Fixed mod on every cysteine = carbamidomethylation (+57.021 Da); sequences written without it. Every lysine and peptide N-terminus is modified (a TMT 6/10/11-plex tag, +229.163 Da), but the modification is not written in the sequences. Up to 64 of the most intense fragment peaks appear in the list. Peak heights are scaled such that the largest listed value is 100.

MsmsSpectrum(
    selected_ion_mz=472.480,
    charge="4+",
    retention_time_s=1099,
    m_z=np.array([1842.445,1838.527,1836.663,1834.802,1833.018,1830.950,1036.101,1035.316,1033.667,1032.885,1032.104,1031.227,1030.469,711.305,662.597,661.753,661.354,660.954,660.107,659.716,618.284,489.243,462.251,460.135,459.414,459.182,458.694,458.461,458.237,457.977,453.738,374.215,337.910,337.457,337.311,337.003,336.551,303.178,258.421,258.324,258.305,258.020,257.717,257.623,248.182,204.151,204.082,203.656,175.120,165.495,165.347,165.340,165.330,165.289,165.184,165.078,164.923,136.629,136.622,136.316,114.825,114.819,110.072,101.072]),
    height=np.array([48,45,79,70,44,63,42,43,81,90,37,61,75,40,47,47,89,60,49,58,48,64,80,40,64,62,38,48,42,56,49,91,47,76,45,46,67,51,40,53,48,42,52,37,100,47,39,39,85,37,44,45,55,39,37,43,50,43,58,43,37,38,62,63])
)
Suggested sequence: QSVNHQM(+15.99)AQEDAQR
Assignment confidence: 90%
Other candidates: -
PTMs: oxidation on M7 | Calculated monoisotopic mass: 1885.8904 Da | Explained intensity: 17% | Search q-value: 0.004 | Measured neutral mass: 1885.891 Da
Ions assigned: 374.215: y3; 175.120: y1; 462.251: b6++; 489.243: y4; 101.072: immonium Q; 110.072: immonium H; 303.178: y2; 453.738: b6-NH3++; 618.284: y5

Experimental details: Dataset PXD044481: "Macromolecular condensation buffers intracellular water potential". Sample species: Mus musculus. Sample details: material: primary lung fibroblasts; tmt channels: control, hypoosmotic, hyperosmotic, low temperature, high temperature (duplicates) mixed in one run. Proteins were proteolysed with trypsin. MS instrument: Q Exactive | fragmentation: HCD.